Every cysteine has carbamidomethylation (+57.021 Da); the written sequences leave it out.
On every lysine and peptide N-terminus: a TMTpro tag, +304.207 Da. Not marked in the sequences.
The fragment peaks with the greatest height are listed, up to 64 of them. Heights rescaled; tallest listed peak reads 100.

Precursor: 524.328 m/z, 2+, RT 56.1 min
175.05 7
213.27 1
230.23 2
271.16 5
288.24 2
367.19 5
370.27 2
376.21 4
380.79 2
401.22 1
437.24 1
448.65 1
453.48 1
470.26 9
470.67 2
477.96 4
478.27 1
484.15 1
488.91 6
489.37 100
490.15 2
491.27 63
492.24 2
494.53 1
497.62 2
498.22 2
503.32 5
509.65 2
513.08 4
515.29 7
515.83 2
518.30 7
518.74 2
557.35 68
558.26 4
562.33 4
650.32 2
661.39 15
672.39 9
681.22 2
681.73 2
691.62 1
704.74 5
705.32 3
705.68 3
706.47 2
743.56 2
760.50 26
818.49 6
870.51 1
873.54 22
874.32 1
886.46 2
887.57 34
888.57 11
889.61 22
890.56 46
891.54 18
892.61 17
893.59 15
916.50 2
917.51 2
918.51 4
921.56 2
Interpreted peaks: 175.05 (y(1)) | 288.24 (y(2)) | 557.35 (y(5)) | 672.39 (y(6)) | 376.21 (b(1)) | 491.27 (b(2)) | 562.33 (b(3)) | 661.39 (b(4)) | 760.50 (b(5)) | 873.54 (b(6)) | 271.16 (y(2)-17) | 370.27 (y(3)-17) | 515.29 (precursor-18^2) | 492.24 (b(2) 13C) | 558.26 (y(5) 13C)
Assignment: ADAVVLR
Assignment confidence: moderate, 80%
Competing matches: ADAVVIR, very low, 20%
Leucine and isoleucine cannot be told apart here.
Precursor neutral mass: 1046.641 Da

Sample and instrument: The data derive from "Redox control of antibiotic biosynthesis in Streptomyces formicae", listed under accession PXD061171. Organism of origin: Streptomyces formicae. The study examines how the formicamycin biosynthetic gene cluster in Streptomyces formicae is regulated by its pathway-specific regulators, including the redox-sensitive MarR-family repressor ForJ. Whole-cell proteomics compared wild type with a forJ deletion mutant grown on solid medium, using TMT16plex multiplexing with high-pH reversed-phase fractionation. Experimental condition: material: whole-cell biomass; medium: SFM agar; time: 5 days growth. The enzyme used for digestion was trypsin. Recorded with CID fragmentation (instrument: Orbitrap Eclipse). Fragments were measured at unit resolution, so match them within 0.5 m/z.